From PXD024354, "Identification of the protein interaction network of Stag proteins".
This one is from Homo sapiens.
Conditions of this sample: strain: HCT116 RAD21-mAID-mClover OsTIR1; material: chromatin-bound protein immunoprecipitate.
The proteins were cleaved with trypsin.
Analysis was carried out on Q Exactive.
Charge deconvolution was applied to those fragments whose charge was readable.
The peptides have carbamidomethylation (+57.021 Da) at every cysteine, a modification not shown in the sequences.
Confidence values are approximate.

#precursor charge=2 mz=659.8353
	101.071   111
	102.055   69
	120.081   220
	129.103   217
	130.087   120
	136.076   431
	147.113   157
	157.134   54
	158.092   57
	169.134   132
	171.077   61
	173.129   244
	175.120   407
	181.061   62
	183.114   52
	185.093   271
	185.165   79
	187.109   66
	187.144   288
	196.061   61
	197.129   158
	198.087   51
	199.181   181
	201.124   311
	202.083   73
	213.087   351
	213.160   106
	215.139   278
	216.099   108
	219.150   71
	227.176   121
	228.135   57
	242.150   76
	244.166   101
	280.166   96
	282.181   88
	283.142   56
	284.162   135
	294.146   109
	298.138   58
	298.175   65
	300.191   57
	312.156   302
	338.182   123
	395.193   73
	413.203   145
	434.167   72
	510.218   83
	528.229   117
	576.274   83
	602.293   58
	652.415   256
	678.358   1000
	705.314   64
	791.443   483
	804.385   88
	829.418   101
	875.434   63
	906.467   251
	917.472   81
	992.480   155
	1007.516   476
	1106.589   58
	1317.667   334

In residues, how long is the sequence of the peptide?
12 residues in total.

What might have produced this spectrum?
DPVTDIPYATAR [almost certain]

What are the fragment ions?
mz,ion
175.120,y1 +R
678.358,y6
791.443,y7 +I
906.467,y8 +D
1007.516,y9 +T
1106.589,y10 +V
213.087,b2 +DP
312.156,b3 +V
413.203,b4 +T
528.229,b5 +D
158.092,y1-NH3
294.146,b3-H2O
395.193,b4-H2O
510.218,b5-H2O
185.093,a2
284.162,a3
169.134,internal-PV-CO
173.129,internal-VT-CO
183.114,internal-VT-H2O
197.129,internal-PV
201.124,internal-VT
280.166,internal-PVT-H2O
298.175,internal-PVT
136.076,immonium Y

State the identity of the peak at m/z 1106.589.
Identity of m/z 1106.589: y10 - the last 10 residues (VTDIPYATAR), charge 1+.

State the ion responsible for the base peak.
The ion y6 accounts for m/z 678.358: the last 6 residues (PYATAR), charge 1+.